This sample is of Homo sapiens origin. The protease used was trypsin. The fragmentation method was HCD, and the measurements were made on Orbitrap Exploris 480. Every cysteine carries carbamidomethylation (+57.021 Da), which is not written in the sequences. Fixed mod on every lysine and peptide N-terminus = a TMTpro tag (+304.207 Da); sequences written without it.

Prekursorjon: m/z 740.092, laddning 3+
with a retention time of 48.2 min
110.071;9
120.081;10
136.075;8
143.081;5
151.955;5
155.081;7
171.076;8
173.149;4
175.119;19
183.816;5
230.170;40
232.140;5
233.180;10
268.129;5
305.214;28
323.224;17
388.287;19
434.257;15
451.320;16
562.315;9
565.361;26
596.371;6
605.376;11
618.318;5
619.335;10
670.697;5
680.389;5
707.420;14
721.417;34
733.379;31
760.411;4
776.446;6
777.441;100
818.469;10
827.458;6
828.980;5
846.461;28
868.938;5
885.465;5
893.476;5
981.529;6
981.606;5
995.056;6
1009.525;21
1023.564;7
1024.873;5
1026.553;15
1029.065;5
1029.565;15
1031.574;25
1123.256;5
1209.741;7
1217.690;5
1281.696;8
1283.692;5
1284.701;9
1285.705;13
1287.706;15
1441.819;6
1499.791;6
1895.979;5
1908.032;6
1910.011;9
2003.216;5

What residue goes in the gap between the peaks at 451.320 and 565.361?
The spacing comes out at 114.041. That corresponds to asparagine (N), residue mass 114.043.

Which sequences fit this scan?
EQGNIYKPN[Deamidated]NK
Confidence: very high, 98%
Next best: nothing close

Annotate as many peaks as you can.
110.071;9 [n/a]
120.081;10 [n/a]
136.075;8 [imm Y]
143.081;5 [n/a]
151.955;5 [n/a]
155.081;7 [n/a]
171.076;8 [n/a]
173.149;4 [n/a]
175.119;19 [n/a]
183.816;5 [n/a]
230.170;40 [n/a]
232.140;5 [n/a]
233.180;10 [n/a]
268.129;5 [n/a]
305.214;28 [tag ion]
323.224;17 [n/a]
388.287;19 [n/a]
434.257;15 [b1]
451.320;16 [y1]
562.315;9 [b2]
565.361;26 [y2]
596.371;6 [YK internal]
605.376;11 [y5(2+)]
618.318;5 [n/a]
619.335;10 [b3]
670.697;5 [n/a]
680.389;5 [y3]
707.420;14 [n/a]
721.417;34 [b7(2+)]
733.379;31 [b4]
760.411;4 [y4-17]
776.446;6 [n/a]
777.441;100 [y4]
818.469;10 [a5]
827.458;6 [b9(2+)]
828.980;5 [y9(2+)]
846.461;28 [b5]
868.938;5 [n/a]
885.465;5 [n/a]
893.476;5 [n/a]
981.529;6 [a6]
981.606;5 [n/a]
995.056;6 [n/a]
1009.525;21 [b6]
1023.564;7 [n/a]
1024.873;5 [n/a]
1026.553;15 [n/a]
1029.065;5 [n/a]
1029.565;15 [n/a]
1031.574;25 [n/a]
1123.256;5 [n/a]
1209.741;7 [y5]
1217.690;5 [n/a]
1281.696;8 [n/a]
1283.692;5 [n/a]
1284.701;9 [n/a]
1285.705;13 [n/a]
1287.706;15 [n/a]
1441.819;6 [b7]
1499.791;6 [n/a]
1895.979;5 [n/a]
1908.032;6 [n/a]
1910.011;9 [n/a]
2003.216;5 [n/a]

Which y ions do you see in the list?
y1, y2, y3, y4, y5 and y9.

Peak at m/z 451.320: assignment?
For m/z 451.320, the assignment is y1: the last residue (K), charge 1+.

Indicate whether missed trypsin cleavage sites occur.
No.

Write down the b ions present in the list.
b1, b2, b3, b4, b5, b6, b7 and b9.